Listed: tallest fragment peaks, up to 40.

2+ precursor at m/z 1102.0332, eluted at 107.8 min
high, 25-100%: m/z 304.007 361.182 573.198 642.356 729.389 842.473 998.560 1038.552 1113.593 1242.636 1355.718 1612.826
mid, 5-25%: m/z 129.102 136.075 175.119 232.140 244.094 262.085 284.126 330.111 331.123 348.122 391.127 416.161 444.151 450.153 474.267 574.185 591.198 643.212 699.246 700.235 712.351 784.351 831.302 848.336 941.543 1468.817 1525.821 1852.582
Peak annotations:
729.389,y7
642.356,y6
998.560,y10
1242.636,y12
1355.718,y13
842.473,y8
1113.593,y11
573.198,b5-H2O
361.182,y3
1525.821,y15
175.119,y1
330.111,b3-H2O
474.267,y4
244.094,int NE
1468.817,y14
848.336,b8
348.122,b3
444.151,b4-H2O
574.185,b5-NH3
941.543,y9
391.127,int M[Oxidation]NE
262.085,int M[Oxidation]N
784.351,b8-CH4SO
284.126,b3-CH4SO
331.123,int NES
Leading candidate: EAM[Oxidation]NESGLLEN[Deamidated]GVISPALGER
Confidence: 99%
Mods: oxidation on M3 and deamidation on N11; Formula: C91H151N25O36S; Explained intensity: 76%; Bond coverage: 14 of 20; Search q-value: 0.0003; Source protein: 3-oxoacyl-[acyl-carrier-protein] synthase 2 (fabF, A0AAI8MLC1); Residues whose order the peaks leave open: E1-M3, N4-S6, P16-A17, G19-E20

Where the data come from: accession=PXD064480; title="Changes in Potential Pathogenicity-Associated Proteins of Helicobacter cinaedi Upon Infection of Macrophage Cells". Species sampled: Helicobacter cinaedi CCUG 18818 = ATCC BAA-847. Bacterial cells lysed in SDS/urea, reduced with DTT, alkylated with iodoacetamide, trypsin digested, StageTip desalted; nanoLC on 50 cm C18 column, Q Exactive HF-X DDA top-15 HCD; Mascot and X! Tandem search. Recorded for this sample: strain: ATCC BAA-847. Proteins were digested with trypsin.